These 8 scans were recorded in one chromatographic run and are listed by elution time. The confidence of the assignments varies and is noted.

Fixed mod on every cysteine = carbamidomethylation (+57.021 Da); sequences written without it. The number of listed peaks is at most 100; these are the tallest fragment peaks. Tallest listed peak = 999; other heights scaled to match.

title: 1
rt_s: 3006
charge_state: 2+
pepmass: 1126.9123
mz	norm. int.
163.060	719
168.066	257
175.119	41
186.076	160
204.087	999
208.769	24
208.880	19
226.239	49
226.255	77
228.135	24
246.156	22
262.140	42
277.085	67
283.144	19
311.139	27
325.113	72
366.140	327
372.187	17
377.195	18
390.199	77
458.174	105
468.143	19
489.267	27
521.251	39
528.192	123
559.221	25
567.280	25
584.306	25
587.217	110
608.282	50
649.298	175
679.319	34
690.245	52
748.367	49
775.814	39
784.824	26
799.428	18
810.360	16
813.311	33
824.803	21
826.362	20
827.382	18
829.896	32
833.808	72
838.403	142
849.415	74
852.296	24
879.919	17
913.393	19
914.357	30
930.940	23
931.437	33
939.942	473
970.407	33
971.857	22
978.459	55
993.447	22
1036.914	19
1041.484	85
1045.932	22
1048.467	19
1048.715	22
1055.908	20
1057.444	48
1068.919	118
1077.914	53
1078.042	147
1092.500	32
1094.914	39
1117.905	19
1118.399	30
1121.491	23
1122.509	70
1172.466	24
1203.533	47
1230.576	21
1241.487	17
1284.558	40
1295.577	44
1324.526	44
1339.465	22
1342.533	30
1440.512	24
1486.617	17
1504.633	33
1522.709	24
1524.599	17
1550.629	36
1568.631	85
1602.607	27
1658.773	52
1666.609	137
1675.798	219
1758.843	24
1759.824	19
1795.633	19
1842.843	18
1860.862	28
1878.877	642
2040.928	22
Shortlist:
#1 FYM[Oxidation]EPETS[Phospho]DSGSM[Oxidation]ASGSMAR: 0.99
Peak assignments: y16 = 1666.61, b4 = 587.22, b3 = 458.17, y16-H3PO4 = 1568.63, y16^2 = 833.81, y6 = 608.28, y11 = 1057.44, y1 = 175.12, y5 = 521.25, p-CH4SO^2 = 1094.91, y7 = 679.32, y10 = 970.41, b6 = 813.31, p-NH3^2 = 1118.40, y14-H3PO4 = 1342.53, b7 = 914.36, y16-CH4SO = 1602.61, b2 = 311.14, y16-H3PO4^2 = 784.82, a4 = 559.22, y14 = 1440.51, y12 = 1172.47, y11-CH4SO = 993.45, y2 = 246.16, y13 = 1339.47, y16-H2O^2 = 824.80, y8 = 826.36, p-H2O^2 = 1117.91, a2 = 283.14, y9 = 913.39, y3 = 377.20, y13-H3PO4 = 1241.49

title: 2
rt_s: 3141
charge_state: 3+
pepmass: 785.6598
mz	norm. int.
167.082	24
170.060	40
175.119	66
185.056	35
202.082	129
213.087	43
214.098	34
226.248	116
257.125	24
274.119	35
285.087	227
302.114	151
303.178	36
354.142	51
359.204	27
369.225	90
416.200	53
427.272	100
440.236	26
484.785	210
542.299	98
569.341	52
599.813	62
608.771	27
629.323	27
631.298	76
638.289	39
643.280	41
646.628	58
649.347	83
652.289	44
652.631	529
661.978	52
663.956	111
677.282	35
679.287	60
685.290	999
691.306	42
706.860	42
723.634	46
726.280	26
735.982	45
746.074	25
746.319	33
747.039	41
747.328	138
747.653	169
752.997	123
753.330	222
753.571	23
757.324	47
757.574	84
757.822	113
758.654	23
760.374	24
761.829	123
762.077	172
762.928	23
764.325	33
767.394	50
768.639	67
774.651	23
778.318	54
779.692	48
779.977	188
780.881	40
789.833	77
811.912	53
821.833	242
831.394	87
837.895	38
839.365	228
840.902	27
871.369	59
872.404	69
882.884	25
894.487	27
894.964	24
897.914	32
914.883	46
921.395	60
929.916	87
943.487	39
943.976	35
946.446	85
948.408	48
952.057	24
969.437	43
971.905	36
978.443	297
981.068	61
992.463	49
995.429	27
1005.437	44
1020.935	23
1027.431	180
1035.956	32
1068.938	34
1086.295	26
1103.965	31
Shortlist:
#1 WDPDS[Phospho]DM[Oxidation]DVDDDRKPIPSR: 0.99
Peak assignments: y17^3 = 685.29, y17-H3PO4^2 = 978.44, p-H3PO4^3 iso1 = 753.33, y8^2 = 484.79, p-NH3^3 = 779.98, y17^2 = 1027.43, b2 = 302.11, p-H3PO4^3 = 753.00, y7^2 = 427.27, y9^2 = 542.30, y16-H3PO4^2 = 929.92, y11^2 = 649.35, y15-H3PO4^2 = 872.40, y1 = 175.12, y10^2 = 599.81, y15^2 = 921.40, y5 = 569.34, y18^3 = 723.63, y12^2 = 706.86, y14^2 = 837.90, a2 = 274.12, p-CH4SO^3 = 764.33, y18-H3PO4^2 = 1035.96, y17-CH4SO^2 = 995.43, y3 = 359.20

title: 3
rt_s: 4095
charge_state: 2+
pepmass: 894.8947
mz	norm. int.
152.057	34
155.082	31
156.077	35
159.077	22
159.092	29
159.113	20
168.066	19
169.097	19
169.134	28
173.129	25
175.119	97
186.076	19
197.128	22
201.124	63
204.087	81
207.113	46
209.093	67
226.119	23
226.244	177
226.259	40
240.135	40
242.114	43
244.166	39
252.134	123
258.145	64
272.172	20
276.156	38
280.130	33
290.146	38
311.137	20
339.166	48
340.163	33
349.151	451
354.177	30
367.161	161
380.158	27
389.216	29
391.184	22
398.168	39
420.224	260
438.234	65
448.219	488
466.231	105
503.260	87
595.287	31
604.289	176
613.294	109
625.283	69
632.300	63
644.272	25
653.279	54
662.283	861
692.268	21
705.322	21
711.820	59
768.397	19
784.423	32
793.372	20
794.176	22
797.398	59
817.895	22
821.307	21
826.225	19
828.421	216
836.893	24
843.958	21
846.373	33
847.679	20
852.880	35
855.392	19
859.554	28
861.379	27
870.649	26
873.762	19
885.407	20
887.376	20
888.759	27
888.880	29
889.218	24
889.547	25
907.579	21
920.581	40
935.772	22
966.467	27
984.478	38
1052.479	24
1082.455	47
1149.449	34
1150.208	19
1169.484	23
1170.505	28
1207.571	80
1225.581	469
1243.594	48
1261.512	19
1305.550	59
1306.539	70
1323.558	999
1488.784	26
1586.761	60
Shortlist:
#1 [Gln->pyro-Glu]-QPASVPGSSS[Phospho]PVENVDR: 0.75
#2 [Gln->pyro-Glu]-QPASVPGSS[Phospho]SPVENVDR: 0.20
The peaks do not settle the modification site.
Peak assignments (first sequence): y12 = 1323.56, y12^2 = 662.28, b5-H2O = 448.22, y12-H3PO4 = 1225.58, b4-H2O = 349.15, y7 = 828.42, b4 = 367.16, a3 = 252.13, y12-H3PO4^2 = 613.29, b5 = 466.23, y1 = 175.12, y4 = 503.26, y12-NH3 = 1306.54, b2 = 209.09, a5 = 438.23, internal ASV = 258.15, y5 = 632.30, y12-H2O = 1305.55, y13^2 = 711.82, y12-H2O^2 = 653.28, a4 = 339.17, y9 = 1082.46, internal PGS = 242.11, internal ASV-H2O = 240.14, y9-H3PO4 = 984.48, y2 = 290.15, b3 = 280.13, internal PG = 155.08, y3 = 389.22, internal VP-CO = 169.13, y10 = 1169.48, internal AS = 159.08, internal VP = 197.13, internal PA = 169.10

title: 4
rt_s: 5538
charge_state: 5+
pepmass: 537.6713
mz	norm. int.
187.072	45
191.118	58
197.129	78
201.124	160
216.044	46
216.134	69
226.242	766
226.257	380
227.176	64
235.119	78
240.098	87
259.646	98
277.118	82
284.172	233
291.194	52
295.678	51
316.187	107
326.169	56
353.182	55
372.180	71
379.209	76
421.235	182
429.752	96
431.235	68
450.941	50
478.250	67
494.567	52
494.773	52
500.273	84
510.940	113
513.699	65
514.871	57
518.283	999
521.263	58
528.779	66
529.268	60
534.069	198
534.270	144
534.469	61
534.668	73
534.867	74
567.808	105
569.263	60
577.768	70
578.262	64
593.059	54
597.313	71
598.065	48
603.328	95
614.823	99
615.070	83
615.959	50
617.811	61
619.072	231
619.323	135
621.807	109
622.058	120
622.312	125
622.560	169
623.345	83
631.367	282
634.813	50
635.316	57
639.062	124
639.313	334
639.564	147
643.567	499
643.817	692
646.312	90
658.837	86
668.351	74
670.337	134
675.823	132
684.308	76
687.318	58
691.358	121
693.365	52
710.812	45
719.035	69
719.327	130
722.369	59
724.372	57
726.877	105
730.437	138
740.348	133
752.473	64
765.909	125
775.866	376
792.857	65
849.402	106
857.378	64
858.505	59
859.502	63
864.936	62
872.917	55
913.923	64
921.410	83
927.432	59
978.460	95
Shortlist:
#1 LSSKLS[Phospho]GYHTPVEAFEQVLPHHK: 0.55
#2 LSS[Phospho]KLSGYHTPVEAFEQVLPHHK: 0.25
#3 LSSKLSGYHT[Phospho]PVEAFEQVLPHHK: 0.15
The peaks do not settle the modification site.
Peak assignments (first sequence): y4 = 518.28, b14^2 = 775.87, y5 = 631.37, y2 = 284.17, p-H2O^5 = 534.07, y3 = 421.24, b2 = 201.12, p-NH3^5 = 534.27, y6 = 730.44, b13^2 = 740.35, b12^2 = 675.82, y13^2 = 765.91, b13-H3PO4^2 = 691.36, y13^3 = 510.94, y5^2 = 316.19, b15^2 = 849.40, y9^2 = 567.81, b14-H3PO4^2 = 726.88, y4^2 = 259.65, y7^2 = 429.75, y10^2 = 603.33, y11-H2O^2 = 658.84, y4-H2O = 500.27, p-NH3^5 iso3 = 534.87, p-NH3^5 iso2 = 534.67, internal PHH = 372.18, b10^2 = 577.77, b9-H3PO4^2 = 478.25, b10-H3PO4^2 = 528.78, b16^2 = 913.92, y7 iso1 = 859.50, b16-H3PO4^2 = 864.94, p-NH3^5 iso1 = 534.47, y7 = 858.51, internal PVE = 326.17

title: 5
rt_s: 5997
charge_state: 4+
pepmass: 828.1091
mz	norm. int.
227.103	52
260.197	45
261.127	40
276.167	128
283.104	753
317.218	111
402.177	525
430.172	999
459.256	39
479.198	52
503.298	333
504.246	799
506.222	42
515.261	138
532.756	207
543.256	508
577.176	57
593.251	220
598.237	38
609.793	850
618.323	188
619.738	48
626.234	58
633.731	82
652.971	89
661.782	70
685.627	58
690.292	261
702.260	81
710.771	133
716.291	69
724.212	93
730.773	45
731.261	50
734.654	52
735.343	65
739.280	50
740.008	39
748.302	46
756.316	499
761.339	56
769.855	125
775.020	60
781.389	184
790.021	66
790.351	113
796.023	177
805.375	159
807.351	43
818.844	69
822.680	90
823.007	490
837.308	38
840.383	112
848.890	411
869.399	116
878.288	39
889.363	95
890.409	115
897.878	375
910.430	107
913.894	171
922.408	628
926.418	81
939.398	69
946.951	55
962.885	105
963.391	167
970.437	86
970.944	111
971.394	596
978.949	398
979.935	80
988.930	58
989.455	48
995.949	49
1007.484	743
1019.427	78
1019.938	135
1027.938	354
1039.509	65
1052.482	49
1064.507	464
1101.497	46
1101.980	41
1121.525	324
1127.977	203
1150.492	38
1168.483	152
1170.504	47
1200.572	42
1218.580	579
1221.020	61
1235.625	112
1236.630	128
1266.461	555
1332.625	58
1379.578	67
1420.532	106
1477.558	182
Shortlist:
#1 GM[Oxidation]GT[Phospho]NLFDKPSHPNSPTVYDWLYSDDTR: 0.30
#2 GM[Oxidation]GTNLFDKPSHPNS[Phospho]PTVYDWLYSDDTR: 0.25
#3 GM[Oxidation]GTNLFDKPS[Phospho]HPNSPTVYDWLYSDDTR: 0.15
#4 GM[Oxidation]GTNLFDKPSHPNSPT[Phospho]VYDWLYSDDTR: 0.10
The peaks do not settle the modification site.
Peak assignments (first sequence): y6 = 756.32, y5 = 593.25, b20^2 = 1127.98, y2 = 276.17, y7 = 869.40, b17-H3PO4^2 = 890.41, b18-H2O^2 = 979.94, b17^2 = 939.40, b21^2 = 1221.02, b18^2 = 988.93, y9 = 1170.50, y4 = 506.22

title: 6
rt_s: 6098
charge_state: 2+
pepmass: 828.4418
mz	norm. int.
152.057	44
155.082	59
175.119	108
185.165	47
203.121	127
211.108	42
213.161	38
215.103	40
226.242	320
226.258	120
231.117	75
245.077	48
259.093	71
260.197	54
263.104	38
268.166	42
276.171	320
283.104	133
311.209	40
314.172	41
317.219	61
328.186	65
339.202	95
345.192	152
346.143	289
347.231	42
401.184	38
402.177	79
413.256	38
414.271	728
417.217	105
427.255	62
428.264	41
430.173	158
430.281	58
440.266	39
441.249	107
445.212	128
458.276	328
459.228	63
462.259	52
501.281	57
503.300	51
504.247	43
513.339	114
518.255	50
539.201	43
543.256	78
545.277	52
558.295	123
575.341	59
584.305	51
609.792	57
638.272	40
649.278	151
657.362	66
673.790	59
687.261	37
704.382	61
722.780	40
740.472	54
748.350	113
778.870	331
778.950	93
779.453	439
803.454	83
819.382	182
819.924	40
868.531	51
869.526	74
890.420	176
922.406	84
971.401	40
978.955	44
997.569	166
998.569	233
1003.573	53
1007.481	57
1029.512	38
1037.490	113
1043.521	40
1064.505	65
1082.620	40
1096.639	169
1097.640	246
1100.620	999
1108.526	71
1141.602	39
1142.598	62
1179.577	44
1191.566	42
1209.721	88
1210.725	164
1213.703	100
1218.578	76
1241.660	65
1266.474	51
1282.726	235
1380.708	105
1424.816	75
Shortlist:
#1 FKS[Phospho]IPSIVELDSLK: 0.99
Peak assignments: y10 = 1100.62, p-H3PO4^2 = 779.45, b4-H3PO4 = 458.28, b2 = 276.17, y12-H3PO4 = 1282.73, b10-H3PO4 = 1096.64, b3-H3PO4 = 345.19, y12 = 1380.71, y11 = 1213.70, y7 = 803.45, b9-NH3 = 1064.51, y6 = 704.38, y5 = 575.34, y2 = 260.20, y9 = 1003.57, y4 = 462.26, y3 = 347.23, p-NH3^2 = 819.92, y10-H2O = 1082.62

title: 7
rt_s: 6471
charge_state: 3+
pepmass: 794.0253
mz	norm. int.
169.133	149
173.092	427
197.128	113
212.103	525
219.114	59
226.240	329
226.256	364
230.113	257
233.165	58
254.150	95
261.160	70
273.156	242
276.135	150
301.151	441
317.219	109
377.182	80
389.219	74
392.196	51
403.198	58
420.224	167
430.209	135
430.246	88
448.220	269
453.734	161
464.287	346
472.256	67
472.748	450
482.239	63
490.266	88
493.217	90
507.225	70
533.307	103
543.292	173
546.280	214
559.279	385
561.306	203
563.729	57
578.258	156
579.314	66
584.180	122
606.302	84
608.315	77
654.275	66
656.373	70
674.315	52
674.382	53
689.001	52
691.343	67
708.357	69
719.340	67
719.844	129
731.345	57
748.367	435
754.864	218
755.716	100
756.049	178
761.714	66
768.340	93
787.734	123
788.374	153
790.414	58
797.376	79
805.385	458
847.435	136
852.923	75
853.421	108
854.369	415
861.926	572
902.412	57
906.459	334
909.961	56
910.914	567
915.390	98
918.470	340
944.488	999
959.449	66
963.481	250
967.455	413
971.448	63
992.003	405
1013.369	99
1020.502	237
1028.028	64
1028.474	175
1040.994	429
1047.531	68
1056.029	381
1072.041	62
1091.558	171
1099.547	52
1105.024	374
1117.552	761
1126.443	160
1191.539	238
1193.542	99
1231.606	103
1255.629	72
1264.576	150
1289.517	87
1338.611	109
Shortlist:
#1 S[Phospho]ATPM[Oxidation]PSTSGLYFPVGIADNMK: 0.70
#2 SAT[Phospho]PM[Oxidation]PSTSGLYFPVGIADNMK: 0.25
The peaks do not settle the modification site.
Peak assignments (first sequence): y9 = 944.49, y9^2 = 472.75, y7 = 748.37, b12-H3PO4 = 1191.54, y10^2 = 546.28, b11-H3PO4 = 1028.47, y10 = 1091.56, b11 = 1126.44, y5 = 578.26, y8 = 847.44, b5 = 584.18, b13-H3PO4 = 1338.61, b10 = 1013.37, b10-H3PO4 = 915.39, internal PVG = 254.15, b12 = 1289.52, y4 = 507.23, y6 = 691.34, y7-NH3 = 731.35, y6-NH3 = 674.32, y3 = 392.20

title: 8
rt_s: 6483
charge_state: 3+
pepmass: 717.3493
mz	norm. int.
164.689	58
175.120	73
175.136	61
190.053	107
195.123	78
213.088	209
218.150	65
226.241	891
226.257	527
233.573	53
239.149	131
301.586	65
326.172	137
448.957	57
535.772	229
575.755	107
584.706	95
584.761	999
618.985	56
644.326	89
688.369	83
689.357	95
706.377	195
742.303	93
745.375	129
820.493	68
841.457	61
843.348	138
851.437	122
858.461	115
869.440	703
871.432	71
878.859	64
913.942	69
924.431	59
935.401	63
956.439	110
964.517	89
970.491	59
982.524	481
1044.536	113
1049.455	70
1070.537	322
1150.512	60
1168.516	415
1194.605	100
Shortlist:
#1 KFETLSYLPDLTDS[Phospho]ELAK: 0.90
Peak assignments: y10^2 = 584.76, b7 = 869.44, b8 = 982.52, y10 = 1168.52, y10-H3PO4 = 1070.54, y10-H3PO4^2 = 535.77, internal PD = 213.09, b6 = 706.38, y7 = 843.35, internal LPD = 326.17, y7-H3PO4 = 745.38, b7-H2O = 851.44, y8-H3PO4 = 858.46, y8 = 956.44, y10-H2O^2 = 575.76, b10 = 1194.61, b6-NH3 = 689.36, y6 = 742.30, b8-H2O = 964.52, y6-H3PO4 = 644.33, b6-H2O = 688.37, y2 = 218.15, y10-H2O = 1150.51

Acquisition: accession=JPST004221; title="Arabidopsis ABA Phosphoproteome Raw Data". Organism: Arabidopsis thaliana. The sample was digested using trypsin. Data were collected with HCD fragmentation on Q Exactive.